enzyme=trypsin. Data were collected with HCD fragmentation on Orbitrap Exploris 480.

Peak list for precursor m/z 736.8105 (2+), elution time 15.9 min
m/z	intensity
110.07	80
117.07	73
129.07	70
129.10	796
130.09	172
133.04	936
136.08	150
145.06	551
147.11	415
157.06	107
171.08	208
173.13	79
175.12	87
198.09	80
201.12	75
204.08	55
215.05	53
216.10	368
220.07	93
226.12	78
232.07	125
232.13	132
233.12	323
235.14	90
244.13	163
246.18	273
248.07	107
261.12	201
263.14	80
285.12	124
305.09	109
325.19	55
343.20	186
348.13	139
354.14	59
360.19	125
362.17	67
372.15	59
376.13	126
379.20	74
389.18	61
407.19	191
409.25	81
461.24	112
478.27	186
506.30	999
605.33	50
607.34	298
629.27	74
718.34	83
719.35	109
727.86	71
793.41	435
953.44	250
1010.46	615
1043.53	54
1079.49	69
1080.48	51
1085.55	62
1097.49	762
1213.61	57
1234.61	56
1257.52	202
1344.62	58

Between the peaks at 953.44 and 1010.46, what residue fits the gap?
The interval measures 57.02 and matches glycine (G), residue mass 57.02.

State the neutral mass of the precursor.
1471.606 Da [(m/z − 1.00728) × 2].

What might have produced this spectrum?
SGAC(cam)SGC(cam)GETPYVK
Probability correct: 99%

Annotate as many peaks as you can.
117.07 (a(2)) | 129.07 (int. GA) | 129.10 (y(1)-H2O) | 130.09 (y(1)-NH3) | 133.04 (imm C(cam)) | 136.08 (imm Y) | 145.06 (b(2)) | 147.11 (y(1)) | 198.09 (b(3)-H2O) | 204.08 (int. AC(cam)-CO) | 216.10 (b(3)) | 220.07 (int. C(cam)S-CO) | 232.07 (int. AC(cam)) | 235.14 (int. YV-CO) | 246.18 (y(2)) | 248.07 (int. C(cam)S) | 261.12 (int. PY) | 263.14 (int. YV) | 305.09 (int. C(cam)SG) | 348.13 (a(4)) | 360.19 (int. PYV) | 362.17 (int. TPY) | 376.13 (b(4)) | 409.25 (y(3)) | 461.24 (int. TPYV) | 506.30 (y(4)) | 607.34 (y(5)) | 629.27 (y(11)^2) | 719.35 (y(6)-NH3) | 793.41 (y(7)) | 953.44 (y(8)) | 1010.46 (y(9)) | 1079.49 (y(10)-H2O) | 1097.49 (y(10)) | 1257.52 (y(11))

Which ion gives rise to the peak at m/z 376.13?
m/z 376.13, ion b(4), the first 4 residues (SGAC), charge 1+.

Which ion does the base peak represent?
For m/z 506.30, the assignment is y(4): the last 4 residues (PYVK), charge 1+.

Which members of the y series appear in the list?
y1, y2, y3, y4, y5, y7, y8, y9, y10 and y11.

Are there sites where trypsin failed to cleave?
Zero missed sites.